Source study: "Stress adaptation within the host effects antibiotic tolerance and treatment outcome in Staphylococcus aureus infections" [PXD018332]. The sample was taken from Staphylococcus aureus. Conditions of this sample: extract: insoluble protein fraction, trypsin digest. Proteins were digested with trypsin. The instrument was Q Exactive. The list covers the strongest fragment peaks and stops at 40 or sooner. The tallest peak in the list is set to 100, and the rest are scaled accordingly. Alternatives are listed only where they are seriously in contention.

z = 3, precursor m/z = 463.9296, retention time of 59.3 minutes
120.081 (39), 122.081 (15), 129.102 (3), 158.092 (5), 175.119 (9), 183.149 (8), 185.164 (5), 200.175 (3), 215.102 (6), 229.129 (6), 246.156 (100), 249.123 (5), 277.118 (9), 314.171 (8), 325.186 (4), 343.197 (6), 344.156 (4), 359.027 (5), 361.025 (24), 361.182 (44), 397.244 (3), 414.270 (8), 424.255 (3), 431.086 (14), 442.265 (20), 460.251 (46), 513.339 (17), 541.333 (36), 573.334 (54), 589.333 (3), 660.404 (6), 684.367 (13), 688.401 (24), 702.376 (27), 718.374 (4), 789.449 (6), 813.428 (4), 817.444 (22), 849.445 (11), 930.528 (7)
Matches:
1) KVDVVFELVDAR [0.99]
Formula: C63H104N16O19 | Calculated mass: 1388.7664 Da | Precursor error: +0.4 ppm | Explained intensity: 86% | Precursor neutral mass: 1388.767 Da | Stretches of unproven order: K1-D3
Peaks accounted for: {"y(2)+": 246.156, "y(5)+": 573.334, "y(4)+": 460.251, "y(3)+": 361.182, "imm. F": 120.081, "b(5)+": 541.333, "y(6)+": 702.376, "b(6)+": 688.401, "b(7)+": 817.444, "b(4)+": 442.265, "a(5)+": 513.339, "y(6)-H2O+": 684.367, "y(7)+": 849.445, "internal FE": 277.118, "y(1)+": 175.119, "a(4)+": 414.270, "internal VDV": 314.171, "b(8)+": 930.528, "b(3)+": 343.197, "a(7)+": 789.449, "y(2)-NH3+": 229.129, "a(6)+": 660.404, "internal VD": 215.102, "internal FE-CO": 249.123, "y(1)-NH3+": 158.092, "y(3)-NH3+": 344.156, "b(3)-H2O+": 325.186, "b(4)-H2O+": 424.255, "a(2)+": 200.175}